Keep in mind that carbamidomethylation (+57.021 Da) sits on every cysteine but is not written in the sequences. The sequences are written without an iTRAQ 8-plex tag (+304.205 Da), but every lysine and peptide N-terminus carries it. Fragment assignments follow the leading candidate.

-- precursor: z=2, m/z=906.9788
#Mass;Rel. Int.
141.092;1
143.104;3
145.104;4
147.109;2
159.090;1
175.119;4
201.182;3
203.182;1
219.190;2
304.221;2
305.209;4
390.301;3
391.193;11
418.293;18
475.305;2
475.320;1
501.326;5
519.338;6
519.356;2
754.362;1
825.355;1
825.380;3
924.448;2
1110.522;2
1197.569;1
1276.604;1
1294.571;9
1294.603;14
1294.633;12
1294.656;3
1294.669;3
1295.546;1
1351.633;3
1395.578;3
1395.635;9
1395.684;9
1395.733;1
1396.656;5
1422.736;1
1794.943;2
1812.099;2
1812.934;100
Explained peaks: 159.090 imm(W); 175.119 y1; 390.301 a1; 391.193 y3; 418.293 b1; 501.326 b2-H2O; 519.338 b2; 825.380 y7; 924.448 y8; 1110.522 y9; 1197.569 y10; 1276.604 y11-H2O; 1294.603 y11; 1395.635 y12; 1422.736 b10; 1812.934 precursor
Candidate peptides: {"ITPSWVAFTDSER": 0.99}
PTMs: only the fixed ones
Chemical formula: C75[13C]7H125N20[15N]O25
Theoretical neutral mass: 1811.9361 Da
Matched intensity: 69%
Cleavages seen: 8 of 12
Neutral mass: 1811.943 Da
Residues whose order the peaks leave open: A7-D10, S11-E12

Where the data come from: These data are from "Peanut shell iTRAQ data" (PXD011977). This one is from Arachis hypogaea. The protease used was trypsin. The mass spectrometer used for acquisition was TripleTOF 5600.